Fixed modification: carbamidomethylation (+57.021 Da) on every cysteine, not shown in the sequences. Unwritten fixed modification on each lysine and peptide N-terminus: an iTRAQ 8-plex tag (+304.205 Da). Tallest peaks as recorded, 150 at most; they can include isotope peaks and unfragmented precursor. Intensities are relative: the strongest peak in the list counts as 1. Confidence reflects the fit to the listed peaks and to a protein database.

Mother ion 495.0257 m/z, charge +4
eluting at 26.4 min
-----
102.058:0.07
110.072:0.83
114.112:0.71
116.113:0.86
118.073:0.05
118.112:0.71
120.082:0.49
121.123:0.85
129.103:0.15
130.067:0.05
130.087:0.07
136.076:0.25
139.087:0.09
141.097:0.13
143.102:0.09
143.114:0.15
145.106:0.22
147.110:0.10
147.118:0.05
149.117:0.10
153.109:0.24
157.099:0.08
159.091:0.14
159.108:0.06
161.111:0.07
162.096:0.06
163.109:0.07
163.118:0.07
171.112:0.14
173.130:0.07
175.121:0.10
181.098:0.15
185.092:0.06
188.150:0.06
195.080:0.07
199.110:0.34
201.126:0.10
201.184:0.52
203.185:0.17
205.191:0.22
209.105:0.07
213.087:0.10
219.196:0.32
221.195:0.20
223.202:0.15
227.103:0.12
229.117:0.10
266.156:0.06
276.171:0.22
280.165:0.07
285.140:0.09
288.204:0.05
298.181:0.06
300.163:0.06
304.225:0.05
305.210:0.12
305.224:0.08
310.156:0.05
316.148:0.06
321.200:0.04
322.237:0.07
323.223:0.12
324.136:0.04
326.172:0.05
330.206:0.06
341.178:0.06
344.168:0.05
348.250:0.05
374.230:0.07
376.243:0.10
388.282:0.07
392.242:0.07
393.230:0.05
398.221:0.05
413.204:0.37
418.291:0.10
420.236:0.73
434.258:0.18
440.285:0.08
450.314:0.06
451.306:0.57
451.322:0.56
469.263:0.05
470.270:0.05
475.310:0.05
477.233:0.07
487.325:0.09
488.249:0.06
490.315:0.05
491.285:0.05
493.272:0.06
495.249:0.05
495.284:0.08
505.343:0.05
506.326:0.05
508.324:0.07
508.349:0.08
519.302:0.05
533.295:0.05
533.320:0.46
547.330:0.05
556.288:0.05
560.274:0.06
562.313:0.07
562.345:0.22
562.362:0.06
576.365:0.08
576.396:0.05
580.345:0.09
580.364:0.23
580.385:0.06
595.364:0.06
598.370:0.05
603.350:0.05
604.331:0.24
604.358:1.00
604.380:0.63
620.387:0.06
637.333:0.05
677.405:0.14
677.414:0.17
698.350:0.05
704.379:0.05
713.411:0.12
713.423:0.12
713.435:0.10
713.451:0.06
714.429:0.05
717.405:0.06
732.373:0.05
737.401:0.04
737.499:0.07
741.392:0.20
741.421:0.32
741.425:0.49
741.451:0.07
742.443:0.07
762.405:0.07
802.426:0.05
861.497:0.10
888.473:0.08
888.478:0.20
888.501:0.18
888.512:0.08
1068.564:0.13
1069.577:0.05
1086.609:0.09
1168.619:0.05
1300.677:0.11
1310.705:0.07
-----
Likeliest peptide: DLAHFPTVDPEK
Certainty: 0.99
Alternative assignments: none
Modifications: only the fixed ones
Chemical formula: C76[13C]14H141N21[15N]2O26
Monoisotopic mass: 1976.0829 Da
Error: -4.6 ppm
Intensity explained: 41%
Bonds covered: 10 of 11
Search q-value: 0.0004
Organism: Felis catus
Residues the ladder does not order: V8-D9
Assigned peaks:
m/z 110.07: H immonium
m/z 114.11: reporter ion
m/z 116.11: reporter ion
m/z 118.11: reporter ion
m/z 121.12: reporter ion
m/z 305.21: whole tag
m/z 316.15: TVD internal
m/z 330.21: y3-H2O²⁺
m/z 392.24: a1
m/z 413.20: PTVD internal
m/z 420.24: b1
m/z 451.32: y1
m/z 493.27: b6²⁺
m/z 533.32: b2
m/z 562.35: y2-H2O
m/z 576.37: a3
m/z 580.36: y2
m/z 604.36: b3
m/z 677.41: y3
m/z 713.42: a4
m/z 714.43: a4+i
m/z 741.42: b4
m/z 888.48: b5
m/z 1068.56: b7-H2O
m/z 1086.61: b7
m/z 1300.68: b9

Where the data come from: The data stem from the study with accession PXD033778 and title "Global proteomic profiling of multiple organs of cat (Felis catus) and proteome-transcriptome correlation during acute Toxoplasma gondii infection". Biological source: Felis catus. Sample conditions: time: 7 days post-infection. Peptides were generated by digestion with trypsin. Instrument: TripleTOF 5600.